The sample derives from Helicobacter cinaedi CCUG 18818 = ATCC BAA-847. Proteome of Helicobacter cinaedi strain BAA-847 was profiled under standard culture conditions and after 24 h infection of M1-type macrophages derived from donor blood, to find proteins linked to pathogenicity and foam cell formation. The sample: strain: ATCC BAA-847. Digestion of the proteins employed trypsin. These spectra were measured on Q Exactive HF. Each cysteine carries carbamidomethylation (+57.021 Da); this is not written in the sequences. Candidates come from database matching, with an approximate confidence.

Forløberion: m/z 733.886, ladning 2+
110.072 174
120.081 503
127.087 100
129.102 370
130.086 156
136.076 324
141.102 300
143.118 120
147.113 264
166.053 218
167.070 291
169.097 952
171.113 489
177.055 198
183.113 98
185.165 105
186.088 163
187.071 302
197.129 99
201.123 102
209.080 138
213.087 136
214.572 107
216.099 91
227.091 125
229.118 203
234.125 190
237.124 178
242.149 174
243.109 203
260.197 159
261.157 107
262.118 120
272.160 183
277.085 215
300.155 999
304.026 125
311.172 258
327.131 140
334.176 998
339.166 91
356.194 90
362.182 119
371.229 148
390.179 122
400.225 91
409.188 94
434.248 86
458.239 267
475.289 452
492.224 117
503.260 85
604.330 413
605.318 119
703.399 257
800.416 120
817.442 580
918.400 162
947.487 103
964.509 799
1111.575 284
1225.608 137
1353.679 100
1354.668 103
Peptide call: IGANFFNVESQIK
P(correct): 0.99
Mods: none; Chemical formula: C67H103N17O20; Explained intensity: 42%; Bonds covered: 11 of 12; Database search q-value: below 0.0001; Protein match: Elongation factor G (fusA, A0AAI8MNR2); Protein positions: 140-152; Observed mass: 1465.757 Da; Order taken from the database: S10-Q11
Identified fragments:
mz,ion
964.509,y8
817.442,y7
120.081,Imm-F
171.113,b2
475.289,y4
604.330,y5
129.102,y1-H2O
1111.575,y9
147.113,y1
703.399,y6
243.109,internal GAN
242.149,b3
260.197,y2
130.086,y1-NH3
371.229,y3-NH3
1225.608,y10
390.179,internal GANF
800.416,y7-NH3
143.118,a2
947.487,y8-NH3
1353.679,y12
409.188,internal NFF
400.225,y7-H2O 2+
339.166,b4-NH3
356.194,b4
503.260,b5